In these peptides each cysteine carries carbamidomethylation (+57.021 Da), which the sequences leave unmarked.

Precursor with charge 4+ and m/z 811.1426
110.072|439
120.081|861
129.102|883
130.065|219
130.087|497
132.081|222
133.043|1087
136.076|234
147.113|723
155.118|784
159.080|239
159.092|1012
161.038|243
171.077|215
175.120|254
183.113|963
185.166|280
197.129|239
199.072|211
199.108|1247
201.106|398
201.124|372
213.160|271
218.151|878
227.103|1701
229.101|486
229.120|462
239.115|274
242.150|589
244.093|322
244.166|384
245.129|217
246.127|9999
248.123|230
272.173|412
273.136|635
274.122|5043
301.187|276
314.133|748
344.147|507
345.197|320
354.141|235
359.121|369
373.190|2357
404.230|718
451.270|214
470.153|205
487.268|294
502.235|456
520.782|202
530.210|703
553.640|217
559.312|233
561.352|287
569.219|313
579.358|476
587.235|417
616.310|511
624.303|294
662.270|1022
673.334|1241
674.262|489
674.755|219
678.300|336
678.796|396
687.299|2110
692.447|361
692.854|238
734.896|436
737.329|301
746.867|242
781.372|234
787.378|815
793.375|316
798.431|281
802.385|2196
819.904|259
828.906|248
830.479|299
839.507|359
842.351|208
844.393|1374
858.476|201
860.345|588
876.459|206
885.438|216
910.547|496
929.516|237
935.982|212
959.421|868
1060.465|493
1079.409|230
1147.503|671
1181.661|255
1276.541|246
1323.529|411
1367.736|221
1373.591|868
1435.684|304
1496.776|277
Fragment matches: 147.11: y1 +K | 218.15: y2 +A | 404.23: y3 +W | 616.31: y5 +PD | 673.33: y6 +G | 787.38: y7 +N | 844.39: y8 +G | 1060.47: y10 +TD | 1147.50: y11 +S | 1276.54: y12 +E | 1373.59: y13 +P | 687.30: y13++ | 793.38: y15++ +IV | 274.12: b2 +CL | 373.19: b3 +V | 502.24: b4 +E | 860.35: b8 | 959.42: b9 +V | 828.91: b15++ | 885.44: b16++ +I | 129.10: y1-H2O | 130.09: y1-NH3 | 201.12: y2-NH3 | 678.30: y13-H2O++ | 678.80: y13-NH3++ | 842.35: b8-H2O | 819.90: b15-H2O++ | 876.46: b16-H2O++ | 133.04: a1 | 246.13: a2 | 345.20: a3 | 185.17: int(LV-CO) | 197.13: int(VP) | 199.11: int(PE-CO) | 213.16: int(LV) | 227.10: int(PE) | 229.12: int(VE) | 239.12: int(HT) | 244.09: int(DAG) | 314.13: int(PES) | 344.15: int(VED) | 359.12: int(DAGD) | 451.27: int(HTIV) | 530.21: int(PESTD) | 110.07: imm(H) | 120.08: imm(F) | 159.09: imm(W)
Suggested sequence: CLVEDAGDVAFIKHTIVPESTDGNGPDWAK
Conf.: 99%
Mods: only the fixed ones
Calculated mass: 3240.5397 Da
Precursor error: +0.5 ppm
Measured neutral mass: 3240.541 Da

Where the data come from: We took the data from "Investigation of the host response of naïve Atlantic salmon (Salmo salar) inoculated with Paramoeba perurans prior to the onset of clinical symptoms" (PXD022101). organism=Salmo salar. Proteins were proteolysed with trypsin. MS instrument: Q Exactive | fragmentation: HCD.